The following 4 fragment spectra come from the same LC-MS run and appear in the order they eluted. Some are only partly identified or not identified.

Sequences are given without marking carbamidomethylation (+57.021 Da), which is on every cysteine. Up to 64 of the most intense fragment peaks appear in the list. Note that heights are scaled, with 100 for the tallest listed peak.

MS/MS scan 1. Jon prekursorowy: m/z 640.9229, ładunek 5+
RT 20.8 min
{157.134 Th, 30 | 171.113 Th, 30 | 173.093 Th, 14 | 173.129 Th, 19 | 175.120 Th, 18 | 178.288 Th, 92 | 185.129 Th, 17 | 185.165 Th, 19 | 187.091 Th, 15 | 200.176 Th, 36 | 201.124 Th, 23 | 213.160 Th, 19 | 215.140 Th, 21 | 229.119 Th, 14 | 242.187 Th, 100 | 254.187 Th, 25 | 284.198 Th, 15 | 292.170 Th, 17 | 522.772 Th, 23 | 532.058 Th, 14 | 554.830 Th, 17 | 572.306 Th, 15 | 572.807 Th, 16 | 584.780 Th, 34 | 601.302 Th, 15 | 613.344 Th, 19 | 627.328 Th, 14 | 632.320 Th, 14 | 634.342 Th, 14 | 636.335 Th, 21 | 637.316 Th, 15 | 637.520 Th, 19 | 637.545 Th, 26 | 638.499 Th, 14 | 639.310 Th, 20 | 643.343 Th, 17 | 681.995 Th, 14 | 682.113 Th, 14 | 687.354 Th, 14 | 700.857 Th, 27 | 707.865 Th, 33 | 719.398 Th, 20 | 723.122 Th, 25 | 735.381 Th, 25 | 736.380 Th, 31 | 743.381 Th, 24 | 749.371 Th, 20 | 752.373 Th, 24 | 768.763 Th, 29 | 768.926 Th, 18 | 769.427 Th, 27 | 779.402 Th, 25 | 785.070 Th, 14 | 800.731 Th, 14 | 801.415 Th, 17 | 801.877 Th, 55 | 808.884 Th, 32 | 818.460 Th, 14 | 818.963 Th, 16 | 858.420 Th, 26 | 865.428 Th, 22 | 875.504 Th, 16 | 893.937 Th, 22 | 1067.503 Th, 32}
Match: no reliable match

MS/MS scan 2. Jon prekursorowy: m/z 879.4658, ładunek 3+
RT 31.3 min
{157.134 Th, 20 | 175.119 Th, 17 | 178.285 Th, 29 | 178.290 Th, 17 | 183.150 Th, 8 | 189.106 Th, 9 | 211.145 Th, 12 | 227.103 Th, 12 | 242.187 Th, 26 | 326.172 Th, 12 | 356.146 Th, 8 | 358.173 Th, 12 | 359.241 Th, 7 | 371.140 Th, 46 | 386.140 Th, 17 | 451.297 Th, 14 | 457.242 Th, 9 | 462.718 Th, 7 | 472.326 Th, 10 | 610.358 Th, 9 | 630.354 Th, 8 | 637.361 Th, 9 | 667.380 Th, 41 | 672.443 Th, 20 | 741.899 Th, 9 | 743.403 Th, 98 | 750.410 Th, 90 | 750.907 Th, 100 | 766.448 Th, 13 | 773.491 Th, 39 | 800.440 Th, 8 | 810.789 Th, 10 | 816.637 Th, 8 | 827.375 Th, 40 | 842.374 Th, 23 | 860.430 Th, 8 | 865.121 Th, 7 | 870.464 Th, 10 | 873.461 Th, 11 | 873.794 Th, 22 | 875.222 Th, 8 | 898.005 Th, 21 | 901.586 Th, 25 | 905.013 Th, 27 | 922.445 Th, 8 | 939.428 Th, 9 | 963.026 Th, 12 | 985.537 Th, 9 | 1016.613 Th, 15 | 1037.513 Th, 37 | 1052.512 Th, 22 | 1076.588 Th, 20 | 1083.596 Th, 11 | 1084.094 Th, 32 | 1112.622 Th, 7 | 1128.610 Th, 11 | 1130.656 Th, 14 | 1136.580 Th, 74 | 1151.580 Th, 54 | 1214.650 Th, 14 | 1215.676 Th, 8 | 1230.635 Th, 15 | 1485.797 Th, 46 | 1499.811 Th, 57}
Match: QM[Oxidation]QVGGKD[Dehydrated]PLVPEENDKTTVIALR - 0.25
Marked peaks:
{157.134 Th, 20 ? | 175.119 Th, 17 y(1) | 178.285 Th, 29 ? | 178.290 Th, 17 ? | 183.150 Th, 8 ? | 189.106 Th, 9 ? | 211.145 Th, 12 ? | 227.103 Th, 12 ? | 242.187 Th, 26 ? | 326.172 Th, 12 internal-VPE | 356.146 Th, 8 internal-PEE | 358.173 Th, 12 internal-NDK | 359.241 Th, 7 y(3) | 371.140 Th, 46 ? | 386.140 Th, 17 ? | 451.297 Th, 14 y(8)++ | 457.242 Th, 9 ? | 462.718 Th, 7 ? | 472.326 Th, 10 y(4) | 610.358 Th, 9 ? | 630.354 Th, 8 y(11)++ | 637.361 Th, 9 ? | 667.380 Th, 41 ? | 672.443 Th, 20 y(6) | 741.899 Th, 9 ? | 743.403 Th, 98 y(13)++ | 750.410 Th, 90 ? | 750.907 Th, 100 ? | 766.448 Th, 13 ? | 773.491 Th, 39 y(7) | 800.440 Th, 8 ? | 810.789 Th, 10 ? | 816.637 Th, 8 ? | 827.375 Th, 40 ? | 842.374 Th, 23 ? | 860.430 Th, 8 ? | 865.121 Th, 7 ? | 870.464 Th, 10 ? | 873.461 Th, 11 prec-H2O+++ | 873.794 Th, 22 prec-NH3+++ | 875.222 Th, 8 ? | 898.005 Th, 21 y(16)++ | 901.586 Th, 25 y(8) | 905.013 Th, 27 ? | 922.445 Th, 8 ? | 939.428 Th, 9 ? | 963.026 Th, 12 ? | 985.537 Th, 9 ? | 1016.613 Th, 15 y(9) | 1037.513 Th, 37 ? | 1052.512 Th, 22 ? | 1076.588 Th, 20 ? | 1083.596 Th, 11 ? | 1084.094 Th, 32 ? | 1112.622 Th, 7 ? | 1128.610 Th, 11 ? | 1130.656 Th, 14 y(10) | 1136.580 Th, 74 ? | 1151.580 Th, 54 ? | 1214.650 Th, 14 ? | 1215.676 Th, 8 ? | 1230.635 Th, 15 b(12)-H2O | 1485.797 Th, 46 y(13) | 1499.811 Th, 57 ?}

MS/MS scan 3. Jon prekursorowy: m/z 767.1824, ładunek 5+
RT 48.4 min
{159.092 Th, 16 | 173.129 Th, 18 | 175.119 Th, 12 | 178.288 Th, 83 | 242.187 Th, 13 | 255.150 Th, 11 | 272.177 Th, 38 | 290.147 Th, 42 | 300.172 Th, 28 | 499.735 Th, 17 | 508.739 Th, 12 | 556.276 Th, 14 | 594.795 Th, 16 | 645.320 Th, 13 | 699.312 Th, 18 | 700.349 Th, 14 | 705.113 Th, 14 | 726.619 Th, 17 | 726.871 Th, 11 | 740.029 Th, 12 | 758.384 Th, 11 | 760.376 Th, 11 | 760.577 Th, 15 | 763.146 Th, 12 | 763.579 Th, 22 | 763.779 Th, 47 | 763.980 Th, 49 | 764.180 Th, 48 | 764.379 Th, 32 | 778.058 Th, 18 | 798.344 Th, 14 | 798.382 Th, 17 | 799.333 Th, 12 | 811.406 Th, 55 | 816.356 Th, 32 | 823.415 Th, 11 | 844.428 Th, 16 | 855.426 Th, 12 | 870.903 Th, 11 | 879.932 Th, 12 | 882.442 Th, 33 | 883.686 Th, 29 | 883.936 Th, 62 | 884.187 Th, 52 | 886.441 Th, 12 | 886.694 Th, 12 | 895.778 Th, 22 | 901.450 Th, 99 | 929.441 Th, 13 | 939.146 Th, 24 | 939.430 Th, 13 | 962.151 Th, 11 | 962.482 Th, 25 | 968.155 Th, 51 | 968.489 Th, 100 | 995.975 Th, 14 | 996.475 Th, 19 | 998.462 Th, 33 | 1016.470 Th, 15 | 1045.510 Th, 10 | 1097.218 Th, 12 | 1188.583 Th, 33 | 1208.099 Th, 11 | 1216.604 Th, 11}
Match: WLNEGDTISIGNVTLQVLHCPGHTPGHVVFFDDR picked at isotope +1 - 0.95
Modifications: only the fixed ones; Share of listed intensity explained: 63%; Bond coverage: 19 of 33; Taxon: Escherichia coli
Marked peaks:
{159.092 Th, 16 imm W | 173.129 Th, 18 ? | 175.119 Th, 12 y(1) | 178.288 Th, 83 ? | 242.187 Th, 13 ? | 255.150 Th, 11 ? | 272.177 Th, 38 a(2) | 290.147 Th, 42 y(2) | 300.172 Th, 28 b(2) | 499.735 Th, 17 ? | 508.739 Th, 12 ? | 556.276 Th, 14 ? | 594.795 Th, 16 y(10)++ | 645.320 Th, 13 y(11)++ | 699.312 Th, 18 y(5) | 700.349 Th, 14 ? | 705.113 Th, 14 ? | 726.619 Th, 17 ? | 726.871 Th, 11 ? | 740.029 Th, 12 y(19)+++ | 758.384 Th, 11 ? | 760.376 Th, 11 ? | 760.577 Th, 15 ? | 763.146 Th, 12 ? | 763.579 Th, 22 prec-NH3^5 | 763.779 Th, 47 prec-NH3^5 isotope | 763.980 Th, 49 prec-NH3^5 2nd isotope | 764.180 Th, 48 prec-NH3^5 3rd isotope | 764.379 Th, 32 ? | 778.058 Th, 18 ? | 798.344 Th, 14 b(7)-H2O | 798.382 Th, 17 y(6) | 799.333 Th, 12 b(7)-NH3 | 811.406 Th, 55 y(21)+++ | 816.356 Th, 32 b(7) | 823.415 Th, 11 ? | 844.428 Th, 16 y(22)+++ | 855.426 Th, 12 ? | 870.903 Th, 11 y(15)++ | 879.932 Th, 12 ? | 882.442 Th, 33 y(23)+++ | 883.686 Th, 29 ? | 883.936 Th, 62 ? | 884.187 Th, 52 ? | 886.441 Th, 12 ? | 886.694 Th, 12 ? | 895.778 Th, 22 ? | 901.450 Th, 99 y(24)+++ | 929.441 Th, 13 b(8) | 939.146 Th, 24 y(25)+++ | 939.430 Th, 13 y(16)++ | 962.151 Th, 11 ? | 962.482 Th, 25 ? | 968.155 Th, 51 y(26)+++ | 968.489 Th, 100 y(26)+++ isotope | 995.975 Th, 14 y(17)++ | 996.475 Th, 19 y(17)++ isotope | 998.462 Th, 33 b(9)-H2O | 1016.470 Th, 15 b(9) | 1045.510 Th, 10 y(18)++ | 1097.218 Th, 12 ? | 1188.583 Th, 33 y(10) | 1208.099 Th, 11 y(21)-NH3++ | 1216.604 Th, 11 y(21)++}

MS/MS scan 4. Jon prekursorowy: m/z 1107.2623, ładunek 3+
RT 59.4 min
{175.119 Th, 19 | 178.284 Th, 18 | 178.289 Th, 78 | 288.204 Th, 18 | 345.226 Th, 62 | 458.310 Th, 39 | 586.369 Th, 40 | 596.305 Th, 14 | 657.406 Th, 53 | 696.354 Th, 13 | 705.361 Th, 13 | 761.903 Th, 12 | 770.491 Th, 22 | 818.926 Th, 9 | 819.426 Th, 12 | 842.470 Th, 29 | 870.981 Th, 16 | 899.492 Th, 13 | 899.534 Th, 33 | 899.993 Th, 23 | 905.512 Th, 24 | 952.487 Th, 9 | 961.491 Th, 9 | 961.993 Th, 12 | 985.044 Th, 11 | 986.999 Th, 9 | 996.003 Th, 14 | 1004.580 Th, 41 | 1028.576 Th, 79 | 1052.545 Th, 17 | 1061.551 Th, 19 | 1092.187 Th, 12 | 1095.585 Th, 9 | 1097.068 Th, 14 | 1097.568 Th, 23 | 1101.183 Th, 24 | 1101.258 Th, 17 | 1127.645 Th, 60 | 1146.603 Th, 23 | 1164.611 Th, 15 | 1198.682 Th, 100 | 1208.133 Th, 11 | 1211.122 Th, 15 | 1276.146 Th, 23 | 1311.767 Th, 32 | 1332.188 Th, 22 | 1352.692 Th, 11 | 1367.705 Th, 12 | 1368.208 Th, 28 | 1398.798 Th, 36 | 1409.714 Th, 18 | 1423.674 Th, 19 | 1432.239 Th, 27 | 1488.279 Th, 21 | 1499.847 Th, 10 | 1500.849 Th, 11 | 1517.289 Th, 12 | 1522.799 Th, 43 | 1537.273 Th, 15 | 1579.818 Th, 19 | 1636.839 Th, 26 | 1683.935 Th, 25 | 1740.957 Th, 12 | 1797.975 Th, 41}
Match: AELD[Dehydrated]GKPVIVCSTGIGGPSTSIAVEELAQLGIR - 0.50; else AE[Dehydrated]LDGKPVIVCSTGIGGPSTSIAVEELAQLGIR - 0.35
Taxon: Escherichia coli
Marked peaks, assuming the first:
{175.119 Th, 19 y(1) | 178.284 Th, 18 ? | 178.289 Th, 78 ? | 288.204 Th, 18 y(2) | 345.226 Th, 62 y(3) | 458.310 Th, 39 y(4) | 586.369 Th, 40 y(5) | 596.305 Th, 14 b(6) | 657.406 Th, 53 y(6) | 696.354 Th, 13 b(14)-H2O++ | 705.361 Th, 13 b(14)++ | 761.903 Th, 12 b(15)++ | 770.491 Th, 22 y(7) | 818.926 Th, 9 b(17)++ | 819.426 Th, 12 b(17)++ isotope | 842.470 Th, 29 y(16)++ | 870.981 Th, 16 y(17)++ | 899.492 Th, 13 y(18)++ | 899.534 Th, 33 y(8) | 899.993 Th, 23 y(18)++ isotope | 905.512 Th, 24 b(9) | 952.487 Th, 9 b(20)-H2O++ | 961.491 Th, 9 b(20)++ | 961.993 Th, 12 b(20)++ isotope | 985.044 Th, 11 ? | 986.999 Th, 9 ? | 996.003 Th, 14 b(21)-H2O++ | 1004.580 Th, 41 b(10) | 1028.576 Th, 79 y(9) | 1052.545 Th, 17 b(22)-H2O++ | 1061.551 Th, 19 b(22)++ | 1092.187 Th, 12 ? | 1095.585 Th, 9 ? | 1097.068 Th, 14 b(23)++ | 1097.568 Th, 23 b(23)++ isotope | 1101.183 Th, 24 ? | 1101.258 Th, 17 prec-H2O+++ | 1127.645 Th, 60 y(10) | 1146.603 Th, 23 b(24)++ | 1164.611 Th, 15 b(11) | 1198.682 Th, 100 y(11) | 1208.133 Th, 11 y(24)++ | 1211.122 Th, 15 b(25)++ | 1276.146 Th, 23 ? | 1311.767 Th, 32 y(12) | 1332.188 Th, 22 b(27)++ | 1352.692 Th, 11 b(13) | 1367.705 Th, 12 b(28)++ | 1368.208 Th, 28 b(28)++ isotope | 1398.798 Th, 36 y(13) | 1409.714 Th, 18 b(14) | 1423.674 Th, 19 ? | 1432.239 Th, 27 ? | 1488.279 Th, 21 b(30)++ | 1499.847 Th, 10 y(14) | 1500.849 Th, 11 y(14) isotope | 1517.289 Th, 12 ? | 1522.799 Th, 43 b(15) | 1537.273 Th, 15 ? | 1579.818 Th, 19 b(16) | 1636.839 Th, 26 b(17) | 1683.935 Th, 25 y(16) | 1740.957 Th, 12 y(17) | 1797.975 Th, 41 y(18)}

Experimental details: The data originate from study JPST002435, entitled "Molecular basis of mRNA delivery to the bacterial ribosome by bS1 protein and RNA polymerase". The sample derives from Escherichia coli. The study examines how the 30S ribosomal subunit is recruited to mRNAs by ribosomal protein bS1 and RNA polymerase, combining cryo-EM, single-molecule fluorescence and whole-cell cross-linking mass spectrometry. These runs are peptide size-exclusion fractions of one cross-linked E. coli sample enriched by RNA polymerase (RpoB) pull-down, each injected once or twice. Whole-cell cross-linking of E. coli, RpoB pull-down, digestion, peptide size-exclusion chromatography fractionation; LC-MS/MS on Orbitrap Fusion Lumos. Sample conditions: fraction: peptide SEC fraction 6. For digestion, trypsin was used. MS2 spectra: HCD, acquired on Orbitrap Fusion Lumos.